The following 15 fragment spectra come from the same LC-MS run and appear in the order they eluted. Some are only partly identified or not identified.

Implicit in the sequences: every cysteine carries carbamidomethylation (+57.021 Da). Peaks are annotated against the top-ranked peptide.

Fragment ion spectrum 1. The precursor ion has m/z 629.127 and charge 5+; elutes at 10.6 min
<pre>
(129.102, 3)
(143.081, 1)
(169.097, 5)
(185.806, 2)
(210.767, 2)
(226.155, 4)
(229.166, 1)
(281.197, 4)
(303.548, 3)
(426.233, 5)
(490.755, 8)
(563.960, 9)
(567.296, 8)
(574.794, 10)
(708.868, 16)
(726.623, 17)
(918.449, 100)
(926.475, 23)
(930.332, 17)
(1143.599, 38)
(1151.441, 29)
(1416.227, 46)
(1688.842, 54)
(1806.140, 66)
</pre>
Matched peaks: y10 (918.45); y12 +PK (1143.60); y19^2 (926.48); y28^2 (1416.23); b2 +AA (143.08); y1-18 (129.10); internal AP (169.10); internal KP (226.16); internal PAKE (426.23)
Sequence: AAPAPAKEEEKPAPAPAKEDPKPAEAAASSSK
Reliability: toss-up, 60%
Lower-ranked matches: -

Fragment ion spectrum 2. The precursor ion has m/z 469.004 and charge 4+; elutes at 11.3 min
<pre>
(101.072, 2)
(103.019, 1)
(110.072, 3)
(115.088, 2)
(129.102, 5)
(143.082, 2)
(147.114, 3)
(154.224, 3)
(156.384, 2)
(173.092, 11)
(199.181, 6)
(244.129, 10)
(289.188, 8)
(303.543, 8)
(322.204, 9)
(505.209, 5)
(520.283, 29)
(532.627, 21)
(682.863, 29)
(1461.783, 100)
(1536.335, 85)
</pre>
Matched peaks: y1 +K (147.11); y13^2 (682.86); y14 +P (1461.78); y15^3 +P (520.28); b2 +TA (173.09); b3 +A (244.13); y1-18 (129.10); internal AA-28 (115.09); internal AA (143.08); immonium H (110.07)
Sequence: TAAAPPSTSAPRPIHAAEK
Reliability: very likely, 90%
Lower-ranked matches: -
Modified residues: none
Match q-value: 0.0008
Order taken from the database: T1-A2, S7-E18

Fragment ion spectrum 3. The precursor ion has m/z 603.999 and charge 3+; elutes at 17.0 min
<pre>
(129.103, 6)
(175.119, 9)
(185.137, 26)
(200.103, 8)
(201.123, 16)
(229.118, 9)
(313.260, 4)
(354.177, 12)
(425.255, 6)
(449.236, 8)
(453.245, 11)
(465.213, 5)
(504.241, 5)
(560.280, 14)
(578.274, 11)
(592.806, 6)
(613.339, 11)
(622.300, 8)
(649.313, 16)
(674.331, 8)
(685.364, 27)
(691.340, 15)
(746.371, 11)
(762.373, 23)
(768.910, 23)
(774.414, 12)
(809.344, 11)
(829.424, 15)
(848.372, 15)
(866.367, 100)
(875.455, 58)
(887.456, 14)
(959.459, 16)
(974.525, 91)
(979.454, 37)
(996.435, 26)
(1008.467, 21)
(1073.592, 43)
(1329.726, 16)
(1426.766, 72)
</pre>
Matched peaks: y6 (691.34); y7 +A (762.37); y8 +L (875.46); y9 +V (974.53); y10 +V (1073.59); y13 +GAQ (1329.73); y14 +P (1426.77); y1-18 (129.10); y15-18^2 (768.91); internal AQ (200.10); internal AQPG (354.18); internal PGAQV (453.25)
Sequence: LAAQPGAQVVLAGRDESK
Reliability: very likely, 90%
Lower-ranked matches: -
Modified residues: none
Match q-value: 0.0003
Order taken from the database: L1-Q4, G6-Q8, G13-K18
Further peaks fit a co-eluting peptide: DILGCAETGSGK, 2+, precursor 604.28. Ions: b2 (229.12); y5 (449.24); y6 (578.27); y7 (649.31); y8 (809.34); y9 (866.37); y10 (979.45)

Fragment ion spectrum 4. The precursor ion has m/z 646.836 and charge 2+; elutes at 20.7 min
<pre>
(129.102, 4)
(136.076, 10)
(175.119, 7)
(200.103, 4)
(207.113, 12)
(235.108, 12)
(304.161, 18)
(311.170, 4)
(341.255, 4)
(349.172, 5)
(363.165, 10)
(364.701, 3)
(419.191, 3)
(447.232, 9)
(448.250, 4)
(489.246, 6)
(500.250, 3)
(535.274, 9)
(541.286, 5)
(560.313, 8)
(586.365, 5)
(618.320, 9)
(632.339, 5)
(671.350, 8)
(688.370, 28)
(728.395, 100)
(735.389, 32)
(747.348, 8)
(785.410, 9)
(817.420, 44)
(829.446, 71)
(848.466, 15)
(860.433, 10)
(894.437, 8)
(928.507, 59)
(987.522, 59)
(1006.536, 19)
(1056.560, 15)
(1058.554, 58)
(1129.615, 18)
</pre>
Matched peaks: y1 +R (175.12); y4 +NTG (447.23); y5 +L (560.31); y6 +Q (688.37); y7 +E (817.42); y9 +GL (987.52); y10 +A (1058.55); y11 +A (1129.62); b2 +YA (235.11); b4 +AG (363.17); y6-17 (671.35); a2 (207.11); internal AAG (200.10); immonium Y (136.08)
Sequence: YAAGLEQLNTGR
Reliability: near certain, 99%
Lower-ranked matches: -
Modified residues: none
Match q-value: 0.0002
Order taken from the database: N9-G11
Further peaks fit a co-eluting peptide: YAQVTPVIDER, 2+, precursor 645.84. Ions: y2 (304.16); y3 (419.19); y6 (728.40); y7 (829.45); y8 (928.51)

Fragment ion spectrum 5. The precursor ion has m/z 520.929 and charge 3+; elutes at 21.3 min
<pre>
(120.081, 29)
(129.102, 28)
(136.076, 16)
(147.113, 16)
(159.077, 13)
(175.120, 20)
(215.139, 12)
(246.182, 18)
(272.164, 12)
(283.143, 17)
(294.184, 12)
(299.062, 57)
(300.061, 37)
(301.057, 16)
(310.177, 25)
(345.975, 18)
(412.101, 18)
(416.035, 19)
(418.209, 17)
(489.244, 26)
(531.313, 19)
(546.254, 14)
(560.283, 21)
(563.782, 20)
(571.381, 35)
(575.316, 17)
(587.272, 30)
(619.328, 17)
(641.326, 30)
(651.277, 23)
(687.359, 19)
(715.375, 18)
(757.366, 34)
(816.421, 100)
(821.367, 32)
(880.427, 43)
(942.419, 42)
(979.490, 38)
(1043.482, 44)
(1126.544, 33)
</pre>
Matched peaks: y1 +R (175.12); y5 (651.28); y7 +TK (880.43); y8 +Y (1043.48); b2 +SA (159.08); b3 +L (272.16); y6-64 (715.38); y7-64 (816.42); y8-64 (979.49); y9-17^2 (587.27); immonium F (120.08); immonium Y (136.08)
Sequence: SALVFYTKEEAM(+15.99)R
Reliability: near certain, 99%
Lower-ranked matches: -
Modified residues: oxidation on M12
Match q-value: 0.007
Order taken from the database: S1-A2, V4-F5, T7-K8, E9-M12

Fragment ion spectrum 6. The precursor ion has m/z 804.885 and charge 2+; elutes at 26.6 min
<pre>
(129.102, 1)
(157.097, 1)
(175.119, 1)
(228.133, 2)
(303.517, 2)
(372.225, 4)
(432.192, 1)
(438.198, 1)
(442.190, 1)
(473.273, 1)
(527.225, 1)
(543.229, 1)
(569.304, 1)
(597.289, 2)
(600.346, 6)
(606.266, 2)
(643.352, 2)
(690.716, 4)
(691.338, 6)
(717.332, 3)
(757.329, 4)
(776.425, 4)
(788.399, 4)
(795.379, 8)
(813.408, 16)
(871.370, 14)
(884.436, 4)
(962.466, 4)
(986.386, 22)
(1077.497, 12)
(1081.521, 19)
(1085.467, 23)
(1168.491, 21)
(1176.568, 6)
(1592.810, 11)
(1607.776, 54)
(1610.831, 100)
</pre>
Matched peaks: y4 (372.23); y5 +T (473.27); y8 +PQD (813.41); y9 +A (884.44); b4 (438.20); y1-18 (129.10); b5-18 (606.27)
Sequence: (-17.03)-QQPTWTAPQDTPAGK
Reliability: very likely, 90%
Lower-ranked matches: -
Modified residues: cyclisation to pyroglutamate on the N-terminus
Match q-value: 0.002
Order taken from the database: Q1-T4, W5-T6, P8-D10, P12-K15
Further peaks fit a co-eluting peptide: GVAFM(+15.99)VDNCSYTAR, 2+, precursor 803.85. Ions: b2 (157.10); y1 (175.12); b3 (228.13); y6 (757.33); y7 (871.37); y9 (1085.47)

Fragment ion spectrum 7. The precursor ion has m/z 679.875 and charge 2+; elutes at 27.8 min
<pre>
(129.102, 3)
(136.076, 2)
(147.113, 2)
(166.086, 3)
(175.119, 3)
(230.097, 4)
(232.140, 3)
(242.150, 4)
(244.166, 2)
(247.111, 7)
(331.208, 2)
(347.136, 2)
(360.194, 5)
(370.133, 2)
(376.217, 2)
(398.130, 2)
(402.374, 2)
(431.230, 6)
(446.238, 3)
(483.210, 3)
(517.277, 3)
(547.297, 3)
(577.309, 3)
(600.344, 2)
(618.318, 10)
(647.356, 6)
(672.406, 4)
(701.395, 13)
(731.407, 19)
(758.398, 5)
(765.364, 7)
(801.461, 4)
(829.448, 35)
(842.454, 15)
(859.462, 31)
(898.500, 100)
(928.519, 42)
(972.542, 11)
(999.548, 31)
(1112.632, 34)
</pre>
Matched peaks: y1 +R (175.12); y6 (600.34); y7 +T (701.40); y8 +Q (829.45); y9 +V (928.52); y10 +A (999.55); y11 +L (1112.63); b2 +VM(+15.99) (247.11); b3 +L (360.19); b4 +A (431.23)
Sequence: VM(+15.99)LAVQTGSPLAR
Reliability: near certain, 99%
Lower-ranked matches: -
Modified residues: oxidation on M2
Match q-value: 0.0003
Order taken from the database: V1-M2, G8-A12

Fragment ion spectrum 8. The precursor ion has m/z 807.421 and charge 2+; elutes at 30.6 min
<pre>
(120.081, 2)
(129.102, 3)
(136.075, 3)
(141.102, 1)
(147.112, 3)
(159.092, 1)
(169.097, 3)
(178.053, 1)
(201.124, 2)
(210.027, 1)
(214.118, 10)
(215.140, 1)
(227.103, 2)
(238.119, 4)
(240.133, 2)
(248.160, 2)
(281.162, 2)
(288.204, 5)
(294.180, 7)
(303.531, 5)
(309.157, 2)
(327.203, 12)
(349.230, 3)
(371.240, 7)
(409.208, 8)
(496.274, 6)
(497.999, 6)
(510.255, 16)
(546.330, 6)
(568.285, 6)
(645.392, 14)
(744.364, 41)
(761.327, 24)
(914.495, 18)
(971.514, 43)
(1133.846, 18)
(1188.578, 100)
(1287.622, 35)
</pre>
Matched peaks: y1 +K (147.11); y2 +T (248.16); y6 (546.33); y7 +V (645.39); y10 +PGD (914.50); y11 +G (971.51); y13 +GC (1188.58); y14 +V (1287.62); b2 +NV (214.12); b3 +L (327.20); y1-18 (129.10); internal VT (201.12)
Sequence: NVLVGCGPGDVAGAVTK
Reliability: near certain, 99%
Lower-ranked matches: -
Modified residues: only the fixed ones
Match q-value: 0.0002
Order taken from the database: N1-V2, G5-C6, P8-D10, A12-V15

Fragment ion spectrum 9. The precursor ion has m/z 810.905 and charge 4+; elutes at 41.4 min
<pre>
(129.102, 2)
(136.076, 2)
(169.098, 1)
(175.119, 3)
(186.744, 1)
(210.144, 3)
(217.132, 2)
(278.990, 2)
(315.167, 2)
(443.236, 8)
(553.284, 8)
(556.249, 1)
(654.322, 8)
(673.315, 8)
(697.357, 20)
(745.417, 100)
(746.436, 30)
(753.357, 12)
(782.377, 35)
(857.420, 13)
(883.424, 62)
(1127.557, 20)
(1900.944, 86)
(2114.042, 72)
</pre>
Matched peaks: y1 +R (175.12); y5 (654.32); y7 +GA (782.38); y8 +T (883.42); y10 +PF (1127.56); b7 (857.42); b19 (1900.94); b21 +VN (2114.04); internal PA (169.10); immonium Y (136.08)
Sequence: KLEIDEEPGRPGPAPEGAGVNPFTGATYSQR
Reliability: toss-up, 60%
Lower-ranked matches: -

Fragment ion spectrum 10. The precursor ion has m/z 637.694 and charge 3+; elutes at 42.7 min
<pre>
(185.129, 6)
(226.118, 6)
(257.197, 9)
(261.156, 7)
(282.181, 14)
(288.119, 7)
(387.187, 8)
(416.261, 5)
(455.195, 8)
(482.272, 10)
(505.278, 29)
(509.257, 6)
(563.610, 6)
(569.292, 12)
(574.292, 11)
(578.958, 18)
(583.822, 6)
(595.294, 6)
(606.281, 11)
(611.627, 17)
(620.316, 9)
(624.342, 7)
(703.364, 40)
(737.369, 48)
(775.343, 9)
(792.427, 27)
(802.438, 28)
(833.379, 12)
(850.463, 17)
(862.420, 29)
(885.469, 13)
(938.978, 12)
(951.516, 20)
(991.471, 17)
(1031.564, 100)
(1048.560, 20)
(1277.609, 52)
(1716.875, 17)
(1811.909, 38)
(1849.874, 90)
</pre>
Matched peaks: y4 (482.27); y6 +AA (624.34); y8 +PA (792.43); y11 +PAA (1031.56); b3 +TGE (288.12); b4 +V (387.19)
Sequence: TGEVVPLAIPAAPAAAPTHK
Reliability: very likely, 90%
Lower-ranked matches: -
Modified residues: none
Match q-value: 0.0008
Order taken from the database: T1-E3, V5-I9, P10-A12, P13-A14, P17-K20

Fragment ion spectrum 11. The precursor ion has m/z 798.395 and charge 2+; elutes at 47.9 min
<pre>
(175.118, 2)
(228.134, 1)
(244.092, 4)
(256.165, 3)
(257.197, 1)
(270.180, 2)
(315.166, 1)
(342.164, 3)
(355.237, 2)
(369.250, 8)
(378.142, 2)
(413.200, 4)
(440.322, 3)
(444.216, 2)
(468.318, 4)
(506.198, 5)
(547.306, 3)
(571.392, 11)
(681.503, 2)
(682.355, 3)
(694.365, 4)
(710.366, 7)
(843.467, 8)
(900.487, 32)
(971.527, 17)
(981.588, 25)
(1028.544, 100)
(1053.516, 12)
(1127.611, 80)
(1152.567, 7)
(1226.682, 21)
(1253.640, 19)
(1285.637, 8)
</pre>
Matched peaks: y5 (547.31); y6 +Y (710.37); y9 +DEV (1053.52); y10 +V (1152.57); y11 +T (1253.64); b3 +DAG (244.09); b5 +VT (444.22)
Sequence: DAGVTVDEVYGTIEK
Reliability: very likely, 90%
Lower-ranked matches: -
Modified residues: none
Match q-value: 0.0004
Order taken from the database: D1-G3, D7-V9, G11-K15
Further peaks fit a co-eluting peptide: VGVLVVGAGPTGLGAATR, 2+, precursor 797.97. Ions: y1 (175.12); b3 (256.17); b4 (369.25); b5 (468.32); y9 (843.47); y10 (900.49); y11 (971.53); y12 (1028.54); y13 (1127.61); y14 (1226.68)

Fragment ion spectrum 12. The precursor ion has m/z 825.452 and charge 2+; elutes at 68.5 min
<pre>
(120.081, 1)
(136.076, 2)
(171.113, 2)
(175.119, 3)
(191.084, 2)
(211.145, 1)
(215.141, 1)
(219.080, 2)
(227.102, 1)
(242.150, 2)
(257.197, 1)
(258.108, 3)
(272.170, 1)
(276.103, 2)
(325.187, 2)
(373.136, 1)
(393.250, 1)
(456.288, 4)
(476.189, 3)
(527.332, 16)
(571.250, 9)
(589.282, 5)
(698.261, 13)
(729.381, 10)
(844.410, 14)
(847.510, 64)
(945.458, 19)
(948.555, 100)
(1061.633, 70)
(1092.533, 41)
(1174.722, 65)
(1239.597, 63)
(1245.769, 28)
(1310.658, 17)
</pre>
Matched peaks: y1 +R (175.12); y7 (847.51); y8 +T (948.56); y9 +I (1061.63); y10 +L (1174.72); y11 +A (1245.77); b2 +SM (219.08); b3 +G (276.10); b5 +EA (476.19); b6-18 (571.25); a2 (191.08); internal IT (215.14); internal GEA (258.11); immonium Y (136.08)
Sequence: SMGEALITPTVIYVR
Reliability: near certain, 99%
Lower-ranked matches: -
Modified residues: none
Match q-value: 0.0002
Order taken from the database: S1-M2, P9-V14

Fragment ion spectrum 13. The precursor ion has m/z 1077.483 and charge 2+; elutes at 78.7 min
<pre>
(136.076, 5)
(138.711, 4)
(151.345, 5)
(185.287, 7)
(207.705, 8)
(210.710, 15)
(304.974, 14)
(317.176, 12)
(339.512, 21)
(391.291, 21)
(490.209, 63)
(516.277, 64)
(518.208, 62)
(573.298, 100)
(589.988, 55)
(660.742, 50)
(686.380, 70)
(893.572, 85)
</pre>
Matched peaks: y5 (516.28); y6 +G (573.30); y7 +L (686.38); b4 (518.21); a4 (490.21); immonium Y (136.08)
Sequence: (-17.03)-QGYWQFNM(+15.99)EGLDLGPGSQK
Reliability: toss-up, 60%
Lower-ranked matches: -

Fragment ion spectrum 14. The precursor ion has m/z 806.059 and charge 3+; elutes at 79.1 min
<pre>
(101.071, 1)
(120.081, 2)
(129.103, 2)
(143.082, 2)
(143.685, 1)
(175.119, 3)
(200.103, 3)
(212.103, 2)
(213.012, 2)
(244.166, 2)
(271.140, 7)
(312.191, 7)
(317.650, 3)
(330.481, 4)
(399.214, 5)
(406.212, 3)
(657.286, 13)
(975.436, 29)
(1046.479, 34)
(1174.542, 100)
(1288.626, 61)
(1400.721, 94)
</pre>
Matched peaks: y1 +R (175.12); y3 +SH (399.21); y7 (975.44); y8 +A (1046.48); y9 +Q (1174.54); y11 +LL (1400.72); b2 +AA (143.08); b4 +AG (271.14); internal QA (200.10); immonium Q (101.07); immonium F (120.08)
Sequence: AAAGAGSGSGSEILLQAFNWESHR
Reliability: very likely, 90%
Lower-ranked matches: -
Modified residues: none
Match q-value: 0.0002
Order taken from the database: A3-G4, A5-I13, F18-E21, S22-H23

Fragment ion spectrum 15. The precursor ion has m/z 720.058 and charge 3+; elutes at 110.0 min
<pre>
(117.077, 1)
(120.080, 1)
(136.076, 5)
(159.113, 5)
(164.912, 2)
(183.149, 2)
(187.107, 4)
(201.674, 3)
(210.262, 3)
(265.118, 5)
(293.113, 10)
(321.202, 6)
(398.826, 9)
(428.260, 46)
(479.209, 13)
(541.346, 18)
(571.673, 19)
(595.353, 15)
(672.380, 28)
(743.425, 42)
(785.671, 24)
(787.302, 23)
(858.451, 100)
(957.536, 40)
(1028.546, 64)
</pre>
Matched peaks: y4 (428.26); y5 +I (541.35); y6 +M (672.38); y7 +A (743.43); y8 +D (858.45); y9 +V (957.54); y10 +A (1028.55); b2 +SV (187.11); b4 +YE (479.21); a2 (159.11); internal YE-28 (265.12); internal YE (293.11); immonium Y (136.08)
Sequence: SVYEPLATGLVAVDAMIPVGR
Reliability: very likely, 90%
Lower-ranked matches: -
Modified residues: none
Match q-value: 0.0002
Order taken from the database: S1-V2, Y3-E4, P5-V11, P18-R21

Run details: This sample is of Chlamydomonas reinhardtii origin. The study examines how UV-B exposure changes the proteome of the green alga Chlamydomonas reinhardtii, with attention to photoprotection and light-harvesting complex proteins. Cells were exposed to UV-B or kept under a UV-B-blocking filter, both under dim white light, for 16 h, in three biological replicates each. The sample: material: cells, membrane-enriched pellet; treatment: UV-B; time: 16 h; medium: High Salt Medium. Enzyme used for proteolysis: trypsin. The instrument in this experiment was Q Exactive HF.